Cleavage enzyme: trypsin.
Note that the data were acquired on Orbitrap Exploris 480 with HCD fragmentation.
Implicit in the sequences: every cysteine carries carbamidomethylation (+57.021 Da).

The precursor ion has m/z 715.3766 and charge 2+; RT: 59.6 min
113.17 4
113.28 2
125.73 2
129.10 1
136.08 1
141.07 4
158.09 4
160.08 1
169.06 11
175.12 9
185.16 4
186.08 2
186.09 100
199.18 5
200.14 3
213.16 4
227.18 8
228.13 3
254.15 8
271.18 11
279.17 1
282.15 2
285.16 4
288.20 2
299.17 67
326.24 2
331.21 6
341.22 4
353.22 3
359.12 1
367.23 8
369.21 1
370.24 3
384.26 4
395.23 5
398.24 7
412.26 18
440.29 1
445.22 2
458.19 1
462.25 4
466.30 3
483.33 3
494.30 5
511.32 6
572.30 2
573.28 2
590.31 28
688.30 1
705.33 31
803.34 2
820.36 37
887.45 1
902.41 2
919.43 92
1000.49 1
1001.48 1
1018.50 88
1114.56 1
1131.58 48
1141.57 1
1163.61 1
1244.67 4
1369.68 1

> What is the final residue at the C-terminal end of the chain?
Arginine (R).

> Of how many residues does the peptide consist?
It has 13 residues.

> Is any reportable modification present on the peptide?
Negative.

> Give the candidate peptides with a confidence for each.
ANILVVDDQMGVR (prob. 99%)

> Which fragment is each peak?
158.09: a(2)
169.06: b(2)-NH3
175.12: y(1)
185.16: internal LV-CO
186.09: b(2)
199.18: internal IL-CO
200.14: internal NI-CO
213.16: internal LV
227.18: internal IL
228.13: internal NI
271.18: a(3)
282.15: b(3)-NH3
299.17: b(3)
326.24: internal ILV
331.21: y(3)
341.22: internal NIL
359.12: internal DDQ
384.26: a(4)
395.23: b(4)-NH3
412.26: b(4)
440.29: internal NILV
445.22: y(4)-NH3
458.19: internal VDDQ
462.25: y(4)
483.33: a(5)
494.30: b(5)-NH3
511.32: b(5)
573.28: y(5)-NH3
590.31: y(5)
688.30: y(6)-NH3
705.33: y(6)
803.34: y(7)-NH3
820.36: y(7)
902.41: y(8)-NH3
919.43: y(8)
1000.49: y(9)-H2O
1018.50: y(9)
1114.56: y(10)-NH3
1131.58: y(10)
1244.67: y(11)

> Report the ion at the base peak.
The peak at m/z 186.09 is the ion b(2), which here means the first 2 residues (AN), charge 1+.

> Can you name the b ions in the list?
b2, b3, b4 and b5.

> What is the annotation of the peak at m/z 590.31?
The peak at m/z 590.31 is the ion y(5), which here means the last 5 residues (QMGVR), charge 1+.

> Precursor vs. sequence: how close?
Using the theoretical m/z of 715.3770, one obtains an error of -0.6 ppm.